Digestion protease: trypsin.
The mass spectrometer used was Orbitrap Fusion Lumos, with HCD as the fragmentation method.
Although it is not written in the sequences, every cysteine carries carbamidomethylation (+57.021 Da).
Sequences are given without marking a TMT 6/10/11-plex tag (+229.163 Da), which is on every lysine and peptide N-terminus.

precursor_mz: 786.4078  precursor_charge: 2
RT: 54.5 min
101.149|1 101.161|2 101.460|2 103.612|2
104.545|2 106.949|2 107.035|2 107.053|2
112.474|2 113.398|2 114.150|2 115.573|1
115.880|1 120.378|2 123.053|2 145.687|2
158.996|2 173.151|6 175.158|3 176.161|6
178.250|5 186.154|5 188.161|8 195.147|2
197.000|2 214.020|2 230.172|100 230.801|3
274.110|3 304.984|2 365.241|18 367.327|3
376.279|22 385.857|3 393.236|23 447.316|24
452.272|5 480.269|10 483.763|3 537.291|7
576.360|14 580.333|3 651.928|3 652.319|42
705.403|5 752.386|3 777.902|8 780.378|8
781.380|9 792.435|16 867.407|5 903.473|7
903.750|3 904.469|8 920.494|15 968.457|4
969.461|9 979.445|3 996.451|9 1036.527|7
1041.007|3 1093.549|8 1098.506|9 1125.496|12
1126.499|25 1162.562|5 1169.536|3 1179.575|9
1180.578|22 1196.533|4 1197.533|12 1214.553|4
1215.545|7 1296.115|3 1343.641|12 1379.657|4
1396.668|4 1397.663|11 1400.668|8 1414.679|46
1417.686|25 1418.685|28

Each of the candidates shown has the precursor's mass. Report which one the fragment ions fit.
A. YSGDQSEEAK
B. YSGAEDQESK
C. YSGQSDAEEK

A fits best.

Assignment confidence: near certain, 99%
Peak labels:
230.172  tag ion
365.241  a1
376.279  y1
393.236  b1
447.316  y2
452.272  a2
480.269  b2
537.291  b3
576.360  y3
652.319  b4
705.403  y4
752.386  a5
780.378  b5
792.435  y5
867.407  b6
903.473  y6-17
920.494  y6
968.457  a7
996.451  b7
1125.496  b8
1179.575  y9
1196.533  b9